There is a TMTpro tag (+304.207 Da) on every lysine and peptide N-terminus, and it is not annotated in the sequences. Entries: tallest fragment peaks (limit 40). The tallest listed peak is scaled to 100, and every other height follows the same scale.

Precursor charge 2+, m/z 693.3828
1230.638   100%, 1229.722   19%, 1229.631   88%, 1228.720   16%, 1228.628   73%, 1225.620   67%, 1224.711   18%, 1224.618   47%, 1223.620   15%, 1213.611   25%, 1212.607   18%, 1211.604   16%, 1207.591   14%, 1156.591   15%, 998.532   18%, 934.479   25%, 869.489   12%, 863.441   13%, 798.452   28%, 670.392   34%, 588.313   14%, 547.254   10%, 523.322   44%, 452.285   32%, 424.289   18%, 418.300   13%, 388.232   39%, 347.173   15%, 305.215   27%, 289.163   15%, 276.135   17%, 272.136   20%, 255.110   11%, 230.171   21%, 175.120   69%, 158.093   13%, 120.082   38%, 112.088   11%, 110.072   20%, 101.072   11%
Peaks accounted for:
* 175.120 = y1
* 289.163 = y2
* 388.232 = y3
* 588.313 = y5
* 863.441 = y7
* 934.479 = y8
* 452.285 = b1
* 523.322 = b2
* 670.392 = b3
* 798.452 = b4
* 869.489 = b5
* 998.532 = b6
* 158.093 = y1-NH3
* 272.136 = y2-NH3
* 424.289 = a1
* 347.173 = int(AFQ)
* 101.072 = Q immonium
* 112.088 = R-NH3 immonium
* 120.082 = F immonium
* 305.215 = cleaved tag
Proposed peptides:
- FAFQAEVNR | 99%
Molecular formula: C57[13C]7H97N15[15N]2O17 | Calculated mass: 1384.7424 Da | Bond coverage: 8 of 8 | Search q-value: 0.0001 | Protein match: Endoplasmin (Hsp90b1, P08113) | Position in protein: 76-84 | Observed mass: 1384.751 Da | Order not shown by the fragments: none

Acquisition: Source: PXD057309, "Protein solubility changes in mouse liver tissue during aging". The sample comes from Mus musculus. Liver fractions run on short gels, in-gel trypsin digestion, TMT 18-plex labelling, pooled, basic pH reverse-phase offline fractionation, nano C18 acidic LC-MS/MS (90 min) in data-dependent HCD mode. Enzyme: trypsin. Instrument: Orbitrap Exploris 480; fragmentation: HCD.